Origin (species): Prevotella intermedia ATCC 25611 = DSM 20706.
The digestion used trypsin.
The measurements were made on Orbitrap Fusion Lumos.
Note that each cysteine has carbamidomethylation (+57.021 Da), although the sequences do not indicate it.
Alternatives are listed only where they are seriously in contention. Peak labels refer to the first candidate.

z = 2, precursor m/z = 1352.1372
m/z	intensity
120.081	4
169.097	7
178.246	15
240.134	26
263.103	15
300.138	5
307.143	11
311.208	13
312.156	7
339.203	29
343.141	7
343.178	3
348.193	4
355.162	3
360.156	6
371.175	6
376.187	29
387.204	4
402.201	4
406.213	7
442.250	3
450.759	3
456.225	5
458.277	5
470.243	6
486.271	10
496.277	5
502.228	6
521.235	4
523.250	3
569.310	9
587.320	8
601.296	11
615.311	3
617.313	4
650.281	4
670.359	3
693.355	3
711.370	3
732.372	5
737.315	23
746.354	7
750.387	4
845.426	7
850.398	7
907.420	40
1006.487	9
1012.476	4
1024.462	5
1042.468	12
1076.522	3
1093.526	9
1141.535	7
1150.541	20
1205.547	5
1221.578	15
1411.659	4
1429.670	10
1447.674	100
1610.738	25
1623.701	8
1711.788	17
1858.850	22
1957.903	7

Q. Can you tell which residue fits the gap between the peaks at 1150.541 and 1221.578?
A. Taking the difference yields 71.037, in agreement with alanine (A), residue mass 71.037.

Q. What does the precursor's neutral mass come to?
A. 2702.260 Da, which is the difference m/z − 1.00728 multiplied by 2.

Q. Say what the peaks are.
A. y2+ +CK at 307.14, y3+ +V at 406.21, y4+ +D at 521.24, y5+ +E at 650.28, y6+ +S at 737.32, y7+ +L at 850.40, y8+ +G at 907.42, y9+ +V at 1006.49, y11+ +GS at 1150.54, y12+ +A at 1221.58, y14+ +PE at 1447.67, y16+ +TY at 1711.79, y17+ +F at 1858.85, b2+ +FD at 263.10, b3+ +I at 376.19, b7+ at 746.35, b8+ +V at 845.43, y14-H2O+ at 1429.67, a3+ at 348.19, internal PA at 169.10, internal PAA at 240.13, internal MPA at 300.14, internal PAAV at 339.20, internal PEAG at 355.16, internal DIM at 360.16, internal MPAA at 371.18, internal PAAVF at 486.27, internal PAAVFT at 587.32, F immonium at 120.08

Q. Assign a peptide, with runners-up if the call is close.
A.
- FDIMPAAVFTYPEAGSVGLSEDVCK, probability 99%

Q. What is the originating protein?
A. Dihydrolipoyl dehydrogenase (lpdA, A0AAJ3VC77), residues 340 to 364.

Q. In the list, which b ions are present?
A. b2, b3, b7 and b8.

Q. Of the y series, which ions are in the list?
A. y2, y3, y4, y5, y6, y7, y8, y9, y11, y12, y14, y16 and y17.

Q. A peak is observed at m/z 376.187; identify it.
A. The signal at m/z 376.187 corresponds to b3+, namely the first 3 residues (FDI), charge 1+.